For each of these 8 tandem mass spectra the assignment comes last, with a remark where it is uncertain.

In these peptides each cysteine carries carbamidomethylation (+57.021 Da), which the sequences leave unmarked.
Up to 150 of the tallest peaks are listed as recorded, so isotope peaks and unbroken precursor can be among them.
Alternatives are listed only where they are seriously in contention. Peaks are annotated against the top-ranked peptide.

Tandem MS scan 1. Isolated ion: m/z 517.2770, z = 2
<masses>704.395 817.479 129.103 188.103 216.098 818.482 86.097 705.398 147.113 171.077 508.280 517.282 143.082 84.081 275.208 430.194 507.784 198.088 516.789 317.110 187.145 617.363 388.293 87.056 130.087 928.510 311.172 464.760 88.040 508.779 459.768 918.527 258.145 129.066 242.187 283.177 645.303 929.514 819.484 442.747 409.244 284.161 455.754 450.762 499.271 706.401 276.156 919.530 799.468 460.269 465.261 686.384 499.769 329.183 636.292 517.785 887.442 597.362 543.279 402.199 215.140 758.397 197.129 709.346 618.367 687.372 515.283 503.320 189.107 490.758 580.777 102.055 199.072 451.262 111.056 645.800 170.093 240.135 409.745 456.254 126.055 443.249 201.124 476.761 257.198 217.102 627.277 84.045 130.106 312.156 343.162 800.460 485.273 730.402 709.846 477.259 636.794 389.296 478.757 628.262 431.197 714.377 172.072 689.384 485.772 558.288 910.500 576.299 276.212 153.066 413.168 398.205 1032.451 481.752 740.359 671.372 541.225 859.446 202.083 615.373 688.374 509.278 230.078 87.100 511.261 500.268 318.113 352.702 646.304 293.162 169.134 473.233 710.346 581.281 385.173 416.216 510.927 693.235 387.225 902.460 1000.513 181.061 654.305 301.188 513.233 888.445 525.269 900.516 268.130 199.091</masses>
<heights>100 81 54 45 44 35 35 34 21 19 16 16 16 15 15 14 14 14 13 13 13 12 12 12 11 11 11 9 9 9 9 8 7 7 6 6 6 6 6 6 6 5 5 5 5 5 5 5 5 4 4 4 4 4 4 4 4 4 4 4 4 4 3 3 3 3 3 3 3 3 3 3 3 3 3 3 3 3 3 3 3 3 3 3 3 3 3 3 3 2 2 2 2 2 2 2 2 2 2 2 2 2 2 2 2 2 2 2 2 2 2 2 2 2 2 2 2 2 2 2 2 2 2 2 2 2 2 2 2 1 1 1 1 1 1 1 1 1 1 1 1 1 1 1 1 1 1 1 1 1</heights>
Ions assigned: 147.113: y1, 275.208: y2, 388.293: y3, 503.320: y4, 617.363: y5, 704.395: y6, 352.702: y6²⁺, 817.479: y7, 409.244: y7²⁺, 918.527: y8, 459.768: y8²⁺, 216.098: b2, 329.183: b3, 416.216: b4, 129.103: y1-H2O, 130.087: y1-NH3, 257.198: y2-H2O, 686.384: y6-H2O, 687.372: y6-NH3, 799.468: y7-H2O, 800.460: y7-NH3, 900.516: y8-H2O, 450.762: y8-H2O²⁺, 198.088: b2-H2O, 199.072: b2-NH3, 311.172: b3-H2O, 312.156: b3-NH3, 398.205: b4-H2O, 513.233: b5-NH3, 627.277: b6-H2O, 628.262: b6-NH3, 740.359: b7-H2O, 87.056: a1, 188.103: a2, 301.188: a3, 507.784: prec-H2O²⁺, 508.280: prec-NH3²⁺, 516.789: prec²⁺, 187.145: internal-TL-CO, 197.129: internal-TL-H2O, 201.124: internal-LS, 202.083: internal-SN, 215.140: internal-TL, 230.078: internal-ND, 242.187: internal-LK, 317.110: internal-SND, 343.162: internal-NDL, 430.194: internal-LSND, 84.081: imm. K-NH3, 86.097: imm. L/I, 88.040: imm. D, 87.100: imm. L/I M+1, 130.106: y1-H2O M+1, 189.107: a2 M+1, 199.091: b2-H2O M+1, 217.102: b2 M+1, 276.212: y2 M+1, 318.113: internal-SND M+1, 389.296: y3 M+1, 409.745: y7²⁺ M+1, 431.197: internal-LSND M+1, 451.262: y8-H2O²⁺ M+1, 460.269: y8²⁺ M+1, 508.779: prec-NH3²⁺ M+1, 509.278: prec-NH3²⁺ M+2, 517.282: prec²⁺ M+1, 517.785: prec²⁺ M+2, 618.367: y5 M+1, 688.374: y6-NH3 M+1, 705.398: y6 M+1, 706.401: y6 M+2, 818.482: y7 M+1, 819.484: y7 M+2, 919.530: y8 M+1
Ranking:
- NTLSNDLKK selected as M+1 [90%]
Molecular formula: C43H77N13O16; Measured neutral mass: 1032.539 Da (M+1 peak)

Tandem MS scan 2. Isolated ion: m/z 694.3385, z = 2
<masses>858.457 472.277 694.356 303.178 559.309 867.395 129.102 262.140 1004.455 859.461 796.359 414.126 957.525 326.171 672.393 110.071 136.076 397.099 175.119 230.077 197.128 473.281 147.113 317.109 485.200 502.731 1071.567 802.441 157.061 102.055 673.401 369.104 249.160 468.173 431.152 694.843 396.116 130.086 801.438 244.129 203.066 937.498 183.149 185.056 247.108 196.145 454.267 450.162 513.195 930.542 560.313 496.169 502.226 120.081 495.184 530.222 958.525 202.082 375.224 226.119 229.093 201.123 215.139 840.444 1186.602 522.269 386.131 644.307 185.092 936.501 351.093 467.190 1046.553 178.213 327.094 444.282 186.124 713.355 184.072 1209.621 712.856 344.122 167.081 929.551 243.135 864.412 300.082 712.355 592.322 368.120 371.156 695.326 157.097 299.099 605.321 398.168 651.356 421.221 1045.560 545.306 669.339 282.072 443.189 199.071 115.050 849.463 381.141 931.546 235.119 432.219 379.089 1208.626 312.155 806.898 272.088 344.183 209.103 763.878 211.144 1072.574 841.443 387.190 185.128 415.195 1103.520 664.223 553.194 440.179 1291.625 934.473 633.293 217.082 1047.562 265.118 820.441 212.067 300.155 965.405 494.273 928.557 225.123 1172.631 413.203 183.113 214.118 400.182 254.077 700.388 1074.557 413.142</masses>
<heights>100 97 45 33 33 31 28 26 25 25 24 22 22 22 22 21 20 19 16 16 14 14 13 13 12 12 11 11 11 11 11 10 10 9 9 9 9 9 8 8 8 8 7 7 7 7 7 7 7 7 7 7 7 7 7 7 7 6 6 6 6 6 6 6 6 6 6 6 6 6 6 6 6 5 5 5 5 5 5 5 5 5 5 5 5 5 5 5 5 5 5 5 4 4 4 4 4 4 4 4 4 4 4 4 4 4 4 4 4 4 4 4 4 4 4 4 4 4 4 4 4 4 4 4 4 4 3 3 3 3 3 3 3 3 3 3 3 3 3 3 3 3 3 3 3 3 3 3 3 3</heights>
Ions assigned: 147.113: y1, 262.140: y2, 375.224: y3, 472.277: y4, 559.309: y5, 672.393: y6, 801.438: y7, 858.457: y8, 957.525: y9, 1071.567: y10, 1186.602: y11, 202.082: b2, 317.109: b3, 431.152: b4, 530.222: b5, 129.102: y1-H2O, 130.086: y1-NH3, 244.129: y2-H2O, 454.267: y4-H2O, 840.444: y8-H2O, 421.221: y8-NH3²⁺, 184.072: b2-H2O, 185.056: b2-NH3, 299.099: b3-H2O, 300.082: b3-NH3, 413.142: b4-H2O, 414.126: b4-NH3, 513.195: b5-NH3, 502.226: a5, 157.097: internal-VG, 167.081: internal-SP-H2O, 183.113: internal-LS-H2O, 183.149: internal-PL-CO, 185.092: internal-SP, 186.124: internal-NV-CO, 201.123: internal-LS, 211.144: internal-PL, 214.118: internal-NV, 215.139: internal-EL-CO, 225.123: internal-EL-H2O, 230.077: internal-NN(+0.98), 243.135: internal-EL, 300.155: internal-GEL, 326.171: internal-PLD, 344.122: internal-NN(+0.98)N, 387.190: internal-GELS, 400.182: internal-NVGE, 413.203: internal-SPLD, 443.189: internal-NN(+0.98)NV, 102.055: imm. E, 473.281: y4 M+1, 560.313: y5 M+1, 673.401: y6 M+1, 841.443: y8-H2O M+1, 859.461: y8 M+1, 958.525: y9 M+1, 1072.574: y10 M+1
Ranking:
- SNN(+0.98)NVGELSPLDK [80%]
- SN(+0.98)NNVGELSPLDK [15%]
Measured neutral mass: 1386.662 Da

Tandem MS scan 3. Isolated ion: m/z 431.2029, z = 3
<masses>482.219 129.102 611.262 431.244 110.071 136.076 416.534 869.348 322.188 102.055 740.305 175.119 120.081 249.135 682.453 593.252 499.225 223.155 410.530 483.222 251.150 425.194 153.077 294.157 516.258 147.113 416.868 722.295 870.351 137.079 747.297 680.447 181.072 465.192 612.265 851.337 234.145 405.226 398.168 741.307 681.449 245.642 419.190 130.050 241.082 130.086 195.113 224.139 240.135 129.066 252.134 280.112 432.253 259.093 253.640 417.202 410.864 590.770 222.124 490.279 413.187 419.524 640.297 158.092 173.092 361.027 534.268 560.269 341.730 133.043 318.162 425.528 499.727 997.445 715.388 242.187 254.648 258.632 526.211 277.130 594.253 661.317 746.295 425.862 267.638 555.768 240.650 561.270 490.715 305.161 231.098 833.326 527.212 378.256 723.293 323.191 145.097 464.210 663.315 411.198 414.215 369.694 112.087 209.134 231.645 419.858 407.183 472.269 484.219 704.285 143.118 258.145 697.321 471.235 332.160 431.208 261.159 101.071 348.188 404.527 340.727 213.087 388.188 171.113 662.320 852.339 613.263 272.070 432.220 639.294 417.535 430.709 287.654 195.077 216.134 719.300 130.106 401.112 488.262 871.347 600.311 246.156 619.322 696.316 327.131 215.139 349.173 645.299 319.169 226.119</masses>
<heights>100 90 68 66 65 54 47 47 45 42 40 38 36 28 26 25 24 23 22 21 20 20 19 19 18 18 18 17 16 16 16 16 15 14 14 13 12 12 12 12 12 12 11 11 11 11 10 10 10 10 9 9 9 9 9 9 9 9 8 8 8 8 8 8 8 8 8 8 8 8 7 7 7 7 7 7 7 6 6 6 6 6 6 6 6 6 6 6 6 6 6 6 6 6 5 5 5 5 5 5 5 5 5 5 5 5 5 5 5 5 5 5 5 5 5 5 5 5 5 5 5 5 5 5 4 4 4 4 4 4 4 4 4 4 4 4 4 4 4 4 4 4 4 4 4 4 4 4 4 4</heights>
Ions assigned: 175.119: y1, 322.188: y2, 482.219: y3, 611.262: y4, 740.305: y5, 869.348: y6, 997.445: y7, 499.225: y7²⁺, 555.768: y8²⁺, 158.092: y1-NH3, 305.161: y2-NH3, 464.210: y3-H2O, 465.192: y3-NH3, 593.252: y4-H2O, 722.295: y5-H2O, 851.337: y6-H2O, 490.715: y7-NH3²⁺, 645.299: prec²⁺, 102.055: imm. E, 110.071: imm. H, 112.087: imm. R-NH3, 120.081: imm. F, 133.043: imm. C(cam), 323.191: y2 M+1, 483.222: y3 M+1, 484.219: y3 M+2, 499.727: y7²⁺ M+1, 594.253: y4-H2O M+1, 612.265: y4 M+1, 613.263: y4 M+2, 723.293: y5-H2O M+1, 741.307: y5 M+1, 852.339: y6-H2O M+1, 870.351: y6 M+1, 871.347: y6 M+2
Ranking:
- (+42.01)-HIKEEECFR selected as M+2 [90%]
Molecular formula: C55H84N16O18S; Measured neutral mass: 1290.587 Da (M+2 peak)

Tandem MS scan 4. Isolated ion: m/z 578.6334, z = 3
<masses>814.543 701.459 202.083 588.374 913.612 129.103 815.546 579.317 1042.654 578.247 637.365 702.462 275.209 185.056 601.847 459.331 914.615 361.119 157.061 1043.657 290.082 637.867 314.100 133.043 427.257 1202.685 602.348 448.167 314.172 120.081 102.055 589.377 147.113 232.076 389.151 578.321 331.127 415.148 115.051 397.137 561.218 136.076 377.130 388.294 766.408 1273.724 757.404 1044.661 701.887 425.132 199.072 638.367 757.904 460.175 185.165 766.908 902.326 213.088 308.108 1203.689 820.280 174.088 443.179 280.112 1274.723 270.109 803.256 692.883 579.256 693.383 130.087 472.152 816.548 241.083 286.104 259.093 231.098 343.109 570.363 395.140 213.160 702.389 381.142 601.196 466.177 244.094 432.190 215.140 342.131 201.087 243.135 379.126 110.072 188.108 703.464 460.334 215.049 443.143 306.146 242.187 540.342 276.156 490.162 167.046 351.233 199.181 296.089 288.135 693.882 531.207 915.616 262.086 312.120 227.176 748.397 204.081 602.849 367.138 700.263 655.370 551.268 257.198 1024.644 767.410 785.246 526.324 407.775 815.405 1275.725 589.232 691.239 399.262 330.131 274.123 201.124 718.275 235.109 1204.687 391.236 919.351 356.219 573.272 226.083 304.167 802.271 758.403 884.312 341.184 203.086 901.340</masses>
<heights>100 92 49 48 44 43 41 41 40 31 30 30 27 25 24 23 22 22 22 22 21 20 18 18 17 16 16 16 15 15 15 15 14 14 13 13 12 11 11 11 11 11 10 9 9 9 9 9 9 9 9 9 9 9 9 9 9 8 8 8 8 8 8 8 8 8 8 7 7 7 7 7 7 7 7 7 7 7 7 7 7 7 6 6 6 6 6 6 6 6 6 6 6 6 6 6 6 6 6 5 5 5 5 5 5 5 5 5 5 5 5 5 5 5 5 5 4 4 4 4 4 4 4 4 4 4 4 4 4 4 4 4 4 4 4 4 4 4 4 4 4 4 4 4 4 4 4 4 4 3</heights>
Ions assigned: 147.113: y1, 275.209: y2, 388.294: y3, 459.331: y4, 588.374: y5, 701.459: y6, 351.233: y6²⁺, 814.543: y7, 407.775: y7²⁺, 913.612: y8, 1042.654: y9, 1202.685: y10, 601.847: y10²⁺, 1273.724: y11, 637.365: y11²⁺, 701.887: y12²⁺, 766.408: y13²⁺, 202.083: b2, 331.127: b3, 531.207: b5, 691.239: b6, 820.280: b7, 919.351: b8, 129.103: y1-H2O, 130.087: y1-NH3, 257.198: y2-H2O, 570.363: y5-H2O, 399.262: y7-NH3²⁺, 1024.644: y9-H2O, 692.883: y12-H2O²⁺, 757.404: y13-H2O²⁺, 185.056: b2-NH3, 314.100: b3-NH3, 443.143: b4-NH3, 802.271: b7-H2O, 803.256: b7-NH3, 901.340: b8-H2O, 902.326: b8-NH3, 174.088: a2, 185.165: internal-VI-CO, 199.181: internal-II-CO, 201.087: internal-EA, 204.081: internal-AC-CO, 213.160: internal-VI, 215.140: internal-IE-CO, 226.083: internal-NE-H2O, 227.176: internal-II, 231.098: internal-EE-CO, 232.076: internal-AC, 241.083: internal-EE-H2O, 242.187: internal-IK, 243.135: internal-IE, 244.094: internal-NE, 259.093: internal-EE, 262.086: internal-CE-CO, 290.082: internal-CE, 312.120: internal-EEA-H2O, 314.172: internal-IEA, 330.131: internal-EEA, 343.109: internal-EAC-H2O, 356.219: internal-IIE, 361.119: internal-EAC, 389.151: internal-CEV, 427.257: internal-IIEA, 490.162: internal-EEAC, 102.055: imm. E, 133.043: imm. C(cam), 203.086: b2 M+1, 460.334: y4 M+1, 589.377: y5 M+1, 602.348: y10²⁺ M+1, 602.849: y10²⁺ M+2, 637.867: y11²⁺ M+1, 638.367: y11²⁺ M+2, 693.383: y12-H2O²⁺ M+1, 693.882: y12-H2O²⁺ M+2, 702.389: y12²⁺ M+1, 702.462: y6 M+1, 703.464: y6 M+2, 757.904: y13-H2O²⁺ M+1, 758.403: y13-H2O²⁺ M+2, 766.908: y13²⁺ M+1, 767.410: y13²⁺ M+2, 815.546: y7 M+1, 816.548: y7 M+2, 914.615: y8 M+1, 915.616: y8 M+2, 1043.657: y9 M+1, 1044.661: y9 M+2, 1203.689: y10 M+1, 1204.687: y10 M+2, 1274.723: y11 M+1, 1275.725: y11 M+2
Ranking:
- SNEEACEVIIEAIKK selected as M+1 [99%]
Molecular formula: C73H125N19O27S; Measured neutral mass: 1732.878 Da (M+1 peak)

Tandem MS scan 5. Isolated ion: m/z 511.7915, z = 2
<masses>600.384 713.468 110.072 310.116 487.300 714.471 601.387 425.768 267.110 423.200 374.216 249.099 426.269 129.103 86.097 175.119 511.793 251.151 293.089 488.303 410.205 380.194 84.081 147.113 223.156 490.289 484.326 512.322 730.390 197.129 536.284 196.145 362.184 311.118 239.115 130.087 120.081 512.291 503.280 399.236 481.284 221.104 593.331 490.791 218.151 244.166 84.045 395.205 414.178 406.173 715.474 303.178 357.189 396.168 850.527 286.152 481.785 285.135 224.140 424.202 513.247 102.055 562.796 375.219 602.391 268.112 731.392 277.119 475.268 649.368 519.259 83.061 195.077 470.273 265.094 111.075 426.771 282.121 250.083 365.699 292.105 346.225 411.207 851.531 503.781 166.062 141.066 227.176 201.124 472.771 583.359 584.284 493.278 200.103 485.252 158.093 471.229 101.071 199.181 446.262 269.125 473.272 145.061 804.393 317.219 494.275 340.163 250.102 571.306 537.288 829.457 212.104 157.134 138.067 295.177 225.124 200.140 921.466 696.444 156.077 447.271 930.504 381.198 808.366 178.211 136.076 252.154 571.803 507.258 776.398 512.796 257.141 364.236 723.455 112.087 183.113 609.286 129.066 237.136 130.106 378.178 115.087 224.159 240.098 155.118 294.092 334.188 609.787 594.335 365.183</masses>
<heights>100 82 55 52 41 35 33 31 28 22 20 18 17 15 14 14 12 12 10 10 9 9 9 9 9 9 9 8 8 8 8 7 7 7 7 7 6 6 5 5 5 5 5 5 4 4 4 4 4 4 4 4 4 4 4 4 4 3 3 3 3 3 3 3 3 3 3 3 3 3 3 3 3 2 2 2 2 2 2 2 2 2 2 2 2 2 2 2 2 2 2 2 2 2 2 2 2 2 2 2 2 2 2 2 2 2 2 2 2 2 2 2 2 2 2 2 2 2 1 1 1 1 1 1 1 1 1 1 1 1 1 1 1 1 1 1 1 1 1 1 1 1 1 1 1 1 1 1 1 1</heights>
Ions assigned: 175.119: y1, 303.178: y2, 374.216: y3, 487.300: y4, 600.384: y5, 713.468: y6, 850.527: y7, 425.768: y7²⁺, 158.093: y1-NH3, 286.152: y2-NH3, 357.189: y3-NH3, 470.273: y4-NH3, 583.359: y5-NH3, 696.444: y6-NH3, 829.457: b7-H2O, 199.181: internal-LL-CO, 200.103: internal-AQ, 223.156: internal-HL-CO, 227.176: internal-LL, 251.151: internal-HL, 364.236: internal-HLL, 426.269: internal-LLAQ, 84.045: imm. E-H2O, 86.097: imm. L/I, 101.071: imm. Q, 102.055: imm. E, 110.072: imm. H, 112.087: imm. R-NH3, 111.075: imm. H M+1, 224.159: internal-HL-CO M+1, 252.154: internal-HL M+1, 375.219: y3 M+1, 488.303: y4 M+1, 601.387: y5 M+1, 602.391: y5 M+2, 714.471: y6 M+1, 715.474: y6 M+2, 851.531: y7 M+1
Ranking:
- (+42.01)-EHLLLAQR selected as M+1 [90%]
Molecular formula: C45H76N14O13; Measured neutral mass: 1021.568 Da (M+1 peak)

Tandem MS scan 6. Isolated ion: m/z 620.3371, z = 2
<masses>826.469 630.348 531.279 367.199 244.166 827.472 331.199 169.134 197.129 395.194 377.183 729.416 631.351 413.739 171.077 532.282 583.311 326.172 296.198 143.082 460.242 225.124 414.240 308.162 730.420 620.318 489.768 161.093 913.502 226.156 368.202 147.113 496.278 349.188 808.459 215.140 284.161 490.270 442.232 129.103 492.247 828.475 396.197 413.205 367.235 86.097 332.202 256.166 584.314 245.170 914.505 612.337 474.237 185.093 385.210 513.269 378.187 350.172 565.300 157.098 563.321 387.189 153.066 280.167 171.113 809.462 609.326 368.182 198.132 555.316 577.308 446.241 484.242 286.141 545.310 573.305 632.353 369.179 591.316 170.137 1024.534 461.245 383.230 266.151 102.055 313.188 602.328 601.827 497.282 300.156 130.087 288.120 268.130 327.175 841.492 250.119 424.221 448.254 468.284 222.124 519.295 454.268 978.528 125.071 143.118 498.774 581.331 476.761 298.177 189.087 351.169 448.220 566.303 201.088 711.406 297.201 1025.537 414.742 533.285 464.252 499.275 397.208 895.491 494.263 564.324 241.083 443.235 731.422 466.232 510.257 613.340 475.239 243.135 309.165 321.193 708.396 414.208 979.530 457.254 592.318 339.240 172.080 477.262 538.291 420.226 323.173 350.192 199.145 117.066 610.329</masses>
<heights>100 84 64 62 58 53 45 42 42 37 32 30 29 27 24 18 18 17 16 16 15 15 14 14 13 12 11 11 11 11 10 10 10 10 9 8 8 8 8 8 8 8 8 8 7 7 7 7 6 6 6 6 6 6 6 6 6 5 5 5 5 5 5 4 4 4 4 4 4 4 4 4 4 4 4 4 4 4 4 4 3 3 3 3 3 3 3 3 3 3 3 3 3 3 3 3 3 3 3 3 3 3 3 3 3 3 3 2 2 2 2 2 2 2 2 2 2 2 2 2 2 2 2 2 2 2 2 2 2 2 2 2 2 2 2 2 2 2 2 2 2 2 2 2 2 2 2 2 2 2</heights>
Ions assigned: 147.113: y1, 244.166: y2, 331.199: y3, 460.242: y4, 531.279: y5, 630.348: y6, 729.416: y7, 826.469: y8, 413.739: y8²⁺, 913.502: y9, 457.254: y9²⁺, 225.124: b2, 326.172: b3, 413.205: b4, 510.257: b5, 609.326: b6, 708.396: b7, 129.103: y1-H2O, 130.087: y1-NH3, 226.156: y2-H2O, 313.188: y3-H2O, 442.232: y4-H2O, 513.269: y5-H2O, 612.337: y6-H2O, 711.406: y7-H2O, 808.459: y8-H2O, 895.491: y9-H2O, 448.254: y9-H2O²⁺, 498.774: y10-H2O²⁺, 555.316: y11-H2O²⁺, 308.162: b3-H2O, 395.194: b4-H2O, 492.247: b5-H2O, 591.316: b6-H2O, 197.129: a2, 298.177: a3, 385.210: a4, 581.331: a6, 143.118: internal-VA-CO, 157.098: internal-SP-CO, 161.093: internal-TS-CO, 171.077: internal-TS-H2O, 171.113: internal-VA, 185.093: internal-SP, 189.087: internal-TS, 199.145: internal-VV, 201.088: internal-AE, 215.140: internal-LT, 266.151: internal-SPV-H2O, 268.130: internal-TSP-H2O, 284.161: internal-SPV, 286.141: internal-TSP, 288.120: internal-AES, 296.198: internal-PVV, 300.156: internal-VAE, 367.235: internal-PVVA, 383.230: internal-SPVV, 387.189: internal-VAES, 496.278: internal-PVVAE, 583.311: internal-PVVAES, 86.097: imm. L/I, 102.055: imm. E, 172.080: internal-TS-H2O M+1, 198.132: a2 M+1, 245.170: y2 M+1, 297.201: internal-PVV M+1, 309.165: b3-H2O M+1, 327.175: b3 M+1, 332.202: y3 M+1, 396.197: b4-H2O M+1, 414.208: b4 M+1, 414.240: y8²⁺ M+1, 414.742: y8²⁺ M+2, 443.235: y4-H2O M+1, 461.245: y4 M+1, 497.282: internal-PVVAE M+1, 499.275: y10-H2O²⁺ M+1, 532.282: y5 M+1, 533.285: y5 M+2, 584.314: internal-PVVAES M+1, 592.318: b6-H2O M+1, 610.329: b6 M+1, 613.340: y6-H2O M+1, 631.351: y6 M+1, 632.353: y6 M+2, 730.420: y7 M+1, 731.422: y7 M+2, 809.462: y8-H2O M+1, 827.472: y8 M+1, 828.475: y8 M+2, 914.505: y9 M+1
Ranking:
- (-18.01)-ELTSPVVAESPK selected as M+1 [99%]
Molecular formula: C55H91N13O19; Organism: Borreliella burgdorferi; Measured neutral mass: 1238.660 Da (M+1 peak)

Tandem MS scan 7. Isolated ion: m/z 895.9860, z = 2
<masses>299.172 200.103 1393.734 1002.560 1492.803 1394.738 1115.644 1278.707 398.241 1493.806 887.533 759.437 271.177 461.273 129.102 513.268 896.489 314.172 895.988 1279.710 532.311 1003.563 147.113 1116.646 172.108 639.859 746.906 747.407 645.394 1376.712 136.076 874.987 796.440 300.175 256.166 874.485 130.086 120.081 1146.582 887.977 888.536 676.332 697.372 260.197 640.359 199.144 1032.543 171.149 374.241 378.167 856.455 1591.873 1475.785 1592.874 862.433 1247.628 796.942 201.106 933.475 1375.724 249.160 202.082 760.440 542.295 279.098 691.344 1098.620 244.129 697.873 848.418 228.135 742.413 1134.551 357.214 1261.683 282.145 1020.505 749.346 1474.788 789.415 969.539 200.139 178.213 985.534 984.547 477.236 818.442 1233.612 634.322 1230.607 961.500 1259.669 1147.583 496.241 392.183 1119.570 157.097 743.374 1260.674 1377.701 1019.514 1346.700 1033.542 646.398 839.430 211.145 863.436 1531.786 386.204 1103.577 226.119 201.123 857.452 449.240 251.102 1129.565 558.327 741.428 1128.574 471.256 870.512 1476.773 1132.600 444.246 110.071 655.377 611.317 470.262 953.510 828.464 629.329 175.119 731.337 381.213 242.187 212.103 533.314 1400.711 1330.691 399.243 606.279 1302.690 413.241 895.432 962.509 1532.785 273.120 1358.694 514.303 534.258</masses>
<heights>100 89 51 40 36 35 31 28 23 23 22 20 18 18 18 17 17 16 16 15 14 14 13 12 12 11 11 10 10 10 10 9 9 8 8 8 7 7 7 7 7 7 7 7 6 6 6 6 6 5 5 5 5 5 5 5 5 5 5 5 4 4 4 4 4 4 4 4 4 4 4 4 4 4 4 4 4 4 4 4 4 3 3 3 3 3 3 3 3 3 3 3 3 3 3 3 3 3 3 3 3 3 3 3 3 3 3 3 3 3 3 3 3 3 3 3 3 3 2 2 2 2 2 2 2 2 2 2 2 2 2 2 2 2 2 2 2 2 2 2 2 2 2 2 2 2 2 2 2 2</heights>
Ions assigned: 147.113: y1, 260.197: y2, 374.241: y3, 461.273: y4, 532.311: y5, 645.394: y6, 759.437: y7, 887.533: y8, 1002.560: y9, 1115.644: y10, 558.327: y10²⁺, 1278.707: y11, 639.859: y11²⁺, 1393.734: y12, 697.372: y12²⁺, 1492.803: y13, 746.906: y13²⁺, 1591.873: y14, 796.440: y14²⁺, 129.102: y1-H2O, 130.086: y1-NH3, 242.187: y2-H2O, 357.214: y3-NH3, 444.246: y4-NH3, 514.303: y5-H2O, 741.428: y7-H2O, 742.413: y7-NH3, 870.512: y8-NH3, 984.547: y9-H2O, 985.534: y9-NH3, 1098.620: y10-NH3, 1261.683: y11-NH3, 1375.724: y12-H2O, 1376.712: y12-NH3, 1474.788: y13-H2O, 1475.785: y13-NH3, 171.149: internal-VV-CO, 199.144: internal-VV, 200.139: internal-NL-CO, 202.082: internal-SN, 228.135: internal-NL, 244.129: internal-DK, 251.102: internal-DY-CO, 273.120: internal-ASN, 279.098: internal-DY, 299.172: internal-NLA, 314.172: internal-VVD, 378.167: internal-VDY, 386.204: internal-NLAS, 392.183: internal-DYI, 413.241: internal-VVVD, 471.256: internal-IDKN, 477.236: internal-VVDY, 136.076: imm. Y, 300.175: internal-NLA M+1, 533.314: y5 M+1, 640.359: y11²⁺ M+1, 646.398: y6 M+1, 697.873: y12²⁺ M+1, 747.407: y13²⁺ M+1, 760.440: y7 M+1, 796.942: y14²⁺ M+1, 888.536: y8 M+1, 1003.563: y9 M+1, 1116.646: y10 M+1, 1279.710: y11 M+1, 1377.701: y12-NH3 M+1, 1394.738: y12 M+1, 1476.773: y13-NH3 M+1, 1493.806: y13 M+1, 1592.874: y14 M+1
Ranking:
- (+42.01)-GVVVDYIDKNLASNIK selected as M+1 [99%]
Molecular formula: C80H132N20O26; Measured neutral mass: 1789.957 Da (M+1 peak)

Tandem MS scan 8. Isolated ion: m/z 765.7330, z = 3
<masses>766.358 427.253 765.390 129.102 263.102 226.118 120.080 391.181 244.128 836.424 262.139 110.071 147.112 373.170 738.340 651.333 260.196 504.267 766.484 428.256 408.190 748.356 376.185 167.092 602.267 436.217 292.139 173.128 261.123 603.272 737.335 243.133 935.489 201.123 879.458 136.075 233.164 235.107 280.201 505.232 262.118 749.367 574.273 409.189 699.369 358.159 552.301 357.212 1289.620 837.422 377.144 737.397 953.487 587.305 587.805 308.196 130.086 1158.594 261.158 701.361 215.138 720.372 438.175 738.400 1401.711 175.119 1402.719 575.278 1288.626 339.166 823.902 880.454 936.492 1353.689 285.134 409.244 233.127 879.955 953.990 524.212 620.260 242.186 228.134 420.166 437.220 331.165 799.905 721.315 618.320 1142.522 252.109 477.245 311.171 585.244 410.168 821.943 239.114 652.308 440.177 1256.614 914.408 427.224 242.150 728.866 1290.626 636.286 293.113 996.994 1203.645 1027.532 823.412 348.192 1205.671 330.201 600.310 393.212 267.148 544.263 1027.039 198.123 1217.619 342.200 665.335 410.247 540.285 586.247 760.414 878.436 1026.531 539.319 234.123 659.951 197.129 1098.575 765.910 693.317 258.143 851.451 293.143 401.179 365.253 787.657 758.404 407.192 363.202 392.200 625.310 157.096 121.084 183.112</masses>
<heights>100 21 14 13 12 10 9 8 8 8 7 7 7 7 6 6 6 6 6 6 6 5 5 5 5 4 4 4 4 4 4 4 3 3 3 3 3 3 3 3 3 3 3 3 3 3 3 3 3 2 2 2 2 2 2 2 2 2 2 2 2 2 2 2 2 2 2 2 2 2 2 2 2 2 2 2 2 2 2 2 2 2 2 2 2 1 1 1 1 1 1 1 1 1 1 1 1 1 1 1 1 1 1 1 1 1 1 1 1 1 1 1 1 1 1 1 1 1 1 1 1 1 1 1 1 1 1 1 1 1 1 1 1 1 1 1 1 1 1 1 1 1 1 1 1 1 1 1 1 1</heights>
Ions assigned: 147.112: y1, 260.196: y2, 552.301: y4, 699.369: y5, 836.424: y6, 935.489: y7, 587.305: y9²⁺, 1288.626: y10, 1401.711: y11, 701.361: y11²⁺, 821.943: y13²⁺, 879.458: y14²⁺, 1026.531: y16²⁺, 243.133: b2, 953.487: b15²⁺, 129.102: y1-H2O, 130.086: y1-NH3, 242.186: y2-H2O, 215.138: a2, 765.390: prec³⁺, 342.200: internal-LID, 357.212: internal-DKL, 410.168: internal-FFD, 440.177: internal-FYE, 110.071: imm. H, 120.080: imm. F, 136.075: imm. Y, 121.084: imm. F M+1, 587.805: y9²⁺ M+1, 837.422: y6 M+1, 879.955: y14²⁺ M+1, 880.454: y14²⁺ M+2, 936.492: y7 M+1, 953.990: b15²⁺ M+1, 1027.039: y16²⁺ M+1, 1027.532: y16²⁺ M+2, 1289.620: y10 M+1, 1290.626: y10 M+2, 1402.719: y11 M+1
Ranking:
- (+42.01)-SIFFDKLIDTHVHFYELK selected as M+1 [99%]
Molecular formula: C111H160N24O29; Measured neutral mass: 2294.177 Da (M+1 peak)

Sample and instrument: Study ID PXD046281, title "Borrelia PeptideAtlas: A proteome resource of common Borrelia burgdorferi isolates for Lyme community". The sample analysed here came from Borreliella burgdorferi.